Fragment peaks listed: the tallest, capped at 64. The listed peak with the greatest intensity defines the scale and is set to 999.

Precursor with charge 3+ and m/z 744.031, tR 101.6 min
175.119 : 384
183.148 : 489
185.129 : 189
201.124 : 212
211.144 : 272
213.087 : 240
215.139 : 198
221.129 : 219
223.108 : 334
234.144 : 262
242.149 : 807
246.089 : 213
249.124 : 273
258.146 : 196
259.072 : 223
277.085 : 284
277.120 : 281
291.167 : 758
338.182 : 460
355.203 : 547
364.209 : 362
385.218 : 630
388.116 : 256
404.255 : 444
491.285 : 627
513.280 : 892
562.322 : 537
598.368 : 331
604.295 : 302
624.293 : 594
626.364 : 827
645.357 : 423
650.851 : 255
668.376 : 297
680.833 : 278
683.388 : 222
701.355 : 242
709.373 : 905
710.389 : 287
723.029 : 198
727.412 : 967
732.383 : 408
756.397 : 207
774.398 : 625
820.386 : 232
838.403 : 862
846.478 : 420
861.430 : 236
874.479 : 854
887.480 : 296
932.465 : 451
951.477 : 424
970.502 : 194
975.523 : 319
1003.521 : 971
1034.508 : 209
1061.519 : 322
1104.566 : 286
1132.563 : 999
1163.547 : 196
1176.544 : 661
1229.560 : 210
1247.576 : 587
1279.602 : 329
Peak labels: 201.12 (internal SL), 215.14 (internal IT), 221.13 (internal TF-CO), 234.14 (y2), 242.15 (internal QI), 249.12 (internal TF), 258.15 (internal SLG), 277.09 (internal EM[Oxidation]), 277.12 (internal FE), 291.17 (y3), 355.20 (b6-H2O²⁺), 364.21 (b6²⁺), 385.22 (b3), 404.26 (y4), 491.29 (y5), 513.28 (b4), 562.32 (y6), 598.37 (a5), 626.36 (b5), 645.36 (y7-CH4SO), 710.39 (b6-NH3), 727.41 (b6), 774.40 (y8-CH4SO), 820.39 (y8-H2O), 838.40 (y8), 874.48 (b7), 887.48 (y9-CH4SO), 951.48 (y9), 975.52 (a8), 1003.52 (b8), 1104.57 (a9), 1132.56 (b9), 1279.60 (b10)
Interpretation: RLDQITFEEM[Oxidation]LEM[Oxidation]ASLGSK - 99%
PTMs: oxidation on M10 and oxidation on M13
Formula: C94H156N24O34S2
Monoisotopic mass: 2229.0657 Da
Explained intensity: 61%
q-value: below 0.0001
Source protein: Aspartokinase (lysC, Q1LPF1)
Residues: 191-209
Neutral mass: 2229.071 Da
Order not shown by the fragments: R1-D3, E12-M13, S18-K19

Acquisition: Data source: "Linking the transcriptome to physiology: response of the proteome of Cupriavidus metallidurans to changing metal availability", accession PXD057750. Sampled organism(s): Cupriavidus metallidurans CH34. The sample: medium: Tris-buffered mineral salt medium with sodium gluconate. Proteins were digested with trypsin. Recorded with HCD fragmentation (instrument: Orbitrap Exploris 480).